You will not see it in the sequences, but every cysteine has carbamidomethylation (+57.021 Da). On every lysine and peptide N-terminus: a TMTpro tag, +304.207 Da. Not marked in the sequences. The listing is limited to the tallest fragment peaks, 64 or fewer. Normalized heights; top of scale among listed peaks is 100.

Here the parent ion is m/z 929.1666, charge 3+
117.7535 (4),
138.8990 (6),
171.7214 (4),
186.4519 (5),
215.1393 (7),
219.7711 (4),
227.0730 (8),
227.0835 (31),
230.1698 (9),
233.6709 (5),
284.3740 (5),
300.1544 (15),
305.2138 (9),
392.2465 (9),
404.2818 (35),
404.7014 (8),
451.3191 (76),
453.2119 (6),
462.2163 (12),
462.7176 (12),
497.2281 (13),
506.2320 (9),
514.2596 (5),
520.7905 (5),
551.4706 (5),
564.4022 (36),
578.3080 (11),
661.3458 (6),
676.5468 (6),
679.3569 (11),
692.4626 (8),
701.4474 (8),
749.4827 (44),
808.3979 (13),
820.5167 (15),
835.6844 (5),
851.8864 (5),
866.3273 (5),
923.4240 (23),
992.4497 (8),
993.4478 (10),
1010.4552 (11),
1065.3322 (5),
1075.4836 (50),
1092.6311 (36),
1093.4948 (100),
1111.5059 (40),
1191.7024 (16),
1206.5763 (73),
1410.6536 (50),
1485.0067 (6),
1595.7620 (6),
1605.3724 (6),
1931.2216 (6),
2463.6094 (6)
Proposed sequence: SGETEDSTIADIAVGTNAGQIK - secure, 99%
Elemental formula: C105[13C]14H199N27[15N]4O44 | Intensity explained: 66% | Order not fixed by the main ion series: G2-E3, I9-D11, I12-A13, G15-N17
Ion assignments:
451.32  y1 +K
564.40  y2 +I
692.46  y3 +Q
749.48  y4 +G
820.52  y5 +A
1092.63  y8 +GTN
1191.70  y9 +V
392.25  b1 +S
578.31  b3 +GE
679.36  b4 +T
808.40  b5 +E
923.42  b6 +D
1010.46  b7 +S
1111.51  b8 +T
1410.65  b11 +IAD
661.35  b4-H2O
992.45  b7-H2O
1093.49  b8-H2O
1206.58  b9-H2O
215.14  internal TI
300.15  internal IAD
305.21  cleaved tag

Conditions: The protease here was trypsin. The instrument was Orbitrap Exploris 480. Multiply charged fragments may be listed at their singly charged m/z, since the data were charge-deconvoluted.